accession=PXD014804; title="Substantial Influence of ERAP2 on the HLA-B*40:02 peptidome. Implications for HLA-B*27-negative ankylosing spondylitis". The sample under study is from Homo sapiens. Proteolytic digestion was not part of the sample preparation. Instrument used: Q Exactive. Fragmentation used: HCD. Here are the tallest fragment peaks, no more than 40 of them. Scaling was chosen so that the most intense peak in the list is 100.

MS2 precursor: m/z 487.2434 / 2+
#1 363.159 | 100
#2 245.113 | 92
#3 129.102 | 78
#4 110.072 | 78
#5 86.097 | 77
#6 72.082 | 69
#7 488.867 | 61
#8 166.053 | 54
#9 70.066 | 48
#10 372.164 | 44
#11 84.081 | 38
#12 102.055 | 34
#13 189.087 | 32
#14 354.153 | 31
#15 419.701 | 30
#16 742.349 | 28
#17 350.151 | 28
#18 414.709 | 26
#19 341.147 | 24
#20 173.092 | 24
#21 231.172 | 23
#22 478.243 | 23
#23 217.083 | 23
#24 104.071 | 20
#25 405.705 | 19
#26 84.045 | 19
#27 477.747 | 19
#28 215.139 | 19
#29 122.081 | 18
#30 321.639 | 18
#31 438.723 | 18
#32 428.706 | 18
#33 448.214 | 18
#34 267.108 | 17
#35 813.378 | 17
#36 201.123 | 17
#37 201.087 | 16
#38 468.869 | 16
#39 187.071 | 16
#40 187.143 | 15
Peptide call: HEHHTTIV
Confidence: 55%
Other contenders: something else - 45%
Measured neutral mass: 972.472 Da
Fragment ions:
mz,ion
72.082,V immonium
84.045,E-18 immonium
86.097,L/I immonium
102.055,E immonium
110.072,H immonium
231.172,y(2)
267.108,b(2)
321.639,b(5)^2
363.159,b(6)-18^2
372.164,b(6)^2
419.701,b(7)-18^2
428.706,b(7)^2
478.243,prec-18^2